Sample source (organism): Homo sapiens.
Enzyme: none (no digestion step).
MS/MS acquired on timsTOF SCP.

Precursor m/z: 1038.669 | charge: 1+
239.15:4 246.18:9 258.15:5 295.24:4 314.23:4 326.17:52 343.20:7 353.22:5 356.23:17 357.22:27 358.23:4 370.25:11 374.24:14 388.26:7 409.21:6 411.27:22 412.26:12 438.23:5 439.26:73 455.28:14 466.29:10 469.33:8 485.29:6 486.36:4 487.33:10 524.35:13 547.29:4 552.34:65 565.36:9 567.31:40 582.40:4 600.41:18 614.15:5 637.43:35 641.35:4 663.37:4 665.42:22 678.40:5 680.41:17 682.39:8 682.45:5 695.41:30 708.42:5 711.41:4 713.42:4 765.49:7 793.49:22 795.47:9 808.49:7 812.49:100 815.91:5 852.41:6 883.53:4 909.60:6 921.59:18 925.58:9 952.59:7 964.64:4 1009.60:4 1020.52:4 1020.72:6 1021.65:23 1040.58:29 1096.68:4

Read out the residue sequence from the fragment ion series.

Precursor m/z = 1038.669, charge = 1+, neutral mass = 1037.662 Da.

y series, reading in from the C-terminus, initial value water plus a proton (19.018):
y2 246.18: +227.16 = a gap that may be K + V (this step gives no order)
y3 374.24: +128.06 = Q
y4 487.33: +113.09 = L/I
y5 600.41: +113.08 = L/I
y7 812.49: +212.08 = a gap that may be D + P (this step gives no order)
y8 925.58: +113.09 = L/I
Gap from the last y ion to MH+: 113.09 = L/I

The b series is read from the N-terminus and starts from a proton (1.007):
b(n) 439.26: +438.25 = a gap, not read here
b(n) 552.34: +113.08 = L/I
b(n) 665.42: +113.08 = L/I
b(n) 793.49: +128.07 = Q
b(n) 921.59: +128.10 = K
Last b ion to MH+ minus water: 99.07 = V

So far the sequence reads LL<gap 212.08>LLQKV, with masses in place of the unread parts. Each L may be isoleucine.

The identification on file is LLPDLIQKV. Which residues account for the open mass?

212.08 Da is PD, whose residues add up to 212.080.
Calculated mass 1037.648 Da; observed 1037.662 Da.

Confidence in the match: 0.99
Ion assignments:
mz,ion
246.18,y2+
326.17,int LPD
356.23,y3-H2O+
370.25,int IQK
374.24,y3+
411.27,a4+
412.26,a4+ 13C
439.26,b4+
487.33,y4+
524.35,a5+
552.34,b5+
567.31,int PDLIQ
600.41,y5+
637.43,a6+
665.42,b6+
695.41,int PDLIQK
765.49,a7+
793.49,b7+
795.47,y7-NH3+
812.49,y7+
921.59,b8+
925.58,y8+
1021.65,parent-NH3+